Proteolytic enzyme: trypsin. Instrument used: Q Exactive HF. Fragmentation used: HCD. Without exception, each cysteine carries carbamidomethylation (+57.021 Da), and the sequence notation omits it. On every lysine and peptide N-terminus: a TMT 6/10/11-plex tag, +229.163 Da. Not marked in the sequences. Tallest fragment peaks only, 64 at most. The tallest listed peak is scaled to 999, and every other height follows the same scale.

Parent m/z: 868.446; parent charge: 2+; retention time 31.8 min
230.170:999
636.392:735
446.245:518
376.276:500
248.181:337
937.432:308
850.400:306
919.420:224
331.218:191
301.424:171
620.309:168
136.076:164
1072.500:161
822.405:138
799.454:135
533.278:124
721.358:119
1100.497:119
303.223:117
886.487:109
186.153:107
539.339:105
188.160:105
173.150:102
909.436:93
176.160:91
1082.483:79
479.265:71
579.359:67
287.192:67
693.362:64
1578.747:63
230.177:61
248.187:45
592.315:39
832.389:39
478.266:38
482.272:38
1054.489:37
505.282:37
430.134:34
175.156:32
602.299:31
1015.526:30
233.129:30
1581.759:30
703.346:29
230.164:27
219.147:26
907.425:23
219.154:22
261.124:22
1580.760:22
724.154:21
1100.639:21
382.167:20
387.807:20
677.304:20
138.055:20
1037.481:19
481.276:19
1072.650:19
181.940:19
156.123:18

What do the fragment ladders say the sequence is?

The precursor appears at m/z 868.446 with charge 2+; its neutral mass is 1734.877 Da.

y series (read from the C-terminus; start 19.018, water plus a proton):
y1 376.276: +357.258 = K(+229.16)
y2 539.339: +163.063 = Y
y3 636.392: +97.053 = P
y4 799.454: +163.062 = Y
y5 886.487: +87.033 = S
y6 1015.526: +129.039 = E
From the final y ion to the full peptide (MH+): 720.36 = a stretch that the mass alone does not identify

We read the b series from the N-terminus, starting from a proton (1.007):
b1 331.218: +330.211 = T with the terminal +229.16
b2 446.245: +115.027 = D
b3 533.278: +87.033 = S
b4 620.309: +87.031 = S
b5 721.358: +101.049 = T
b6 850.400: +129.042 = E
b7 937.432: +87.032 = S
b8 1100.497: +163.065 = Y
The whole peptide (MH+ - H2O) lies 617.38 above the last b ion, matching a stretch that the mass alone does not identify

The peptide in the match is TDSSTESYPYK, at 1734.872 Da by calculation.

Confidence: confident, 99%
Assignments: 136.076 imm Y, 230.170 cleaved tag, 233.129 internal-YP-CO, 261.124 internal-YP, 303.223 a1, 331.218 b1, 376.276 y1, 446.245 b2, 505.282 a3, 533.278 b3, 539.339 y2, 592.315 a4, 620.309 b4, 636.392 y3, 693.362 a5, 721.358 b5, 799.454 y4, 822.405 a6, 832.389 b6-H2O, 850.400 b6, 886.487 y5, 909.436 a7, 919.420 b7-H2O, 937.432 b7, 1015.526 y6, 1072.500 a8, 1082.483 b8-H2O, 1100.497 b8